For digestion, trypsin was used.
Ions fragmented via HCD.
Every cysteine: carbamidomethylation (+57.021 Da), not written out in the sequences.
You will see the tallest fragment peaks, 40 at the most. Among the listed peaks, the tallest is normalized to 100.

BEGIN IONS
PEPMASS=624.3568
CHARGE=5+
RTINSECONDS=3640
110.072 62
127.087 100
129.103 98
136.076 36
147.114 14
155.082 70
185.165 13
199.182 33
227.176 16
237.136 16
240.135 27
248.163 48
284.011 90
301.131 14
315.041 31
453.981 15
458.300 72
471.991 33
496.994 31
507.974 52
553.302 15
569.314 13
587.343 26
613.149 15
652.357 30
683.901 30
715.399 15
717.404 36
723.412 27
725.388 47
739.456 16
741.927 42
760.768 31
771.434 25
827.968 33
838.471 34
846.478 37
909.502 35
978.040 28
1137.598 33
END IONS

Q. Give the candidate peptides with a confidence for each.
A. {"GPVDEKVIILVHYLLYKYQMKEPITK": 0.99}

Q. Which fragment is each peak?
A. 147.11 = y1 +K; 248.16 = y2 +T; 458.30 = y4 +PI; 587.34 = y5 +E; 846.48 = y7 +MK; 1137.60 = y9 +YQ; 771.43 = y12(2+) +LYK; 827.97 = y13(2+) +L; 909.50 = y14(2+) +Y; 978.04 = y15(2+) +H; 652.36 = y15(3+); 760.77 = y18(3+) +ILV; 155.08 = b2 +GP; 725.39 = b7; 838.47 = b8 +I; 129.10 = y1-H2O; 723.41 = b13-H2O(2+); 127.09 = a2; 199.18 = internal II-CO; 227.18 = internal II; 237.14 = internal VH; 301.13 = internal HY; 553.30 = internal YLLY; 110.07 = imm(H); 136.08 = imm(Y)

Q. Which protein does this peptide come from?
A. Melanoma-associated antigen B10 (MAGEB10, Q96LZ2), residues 109 to 134.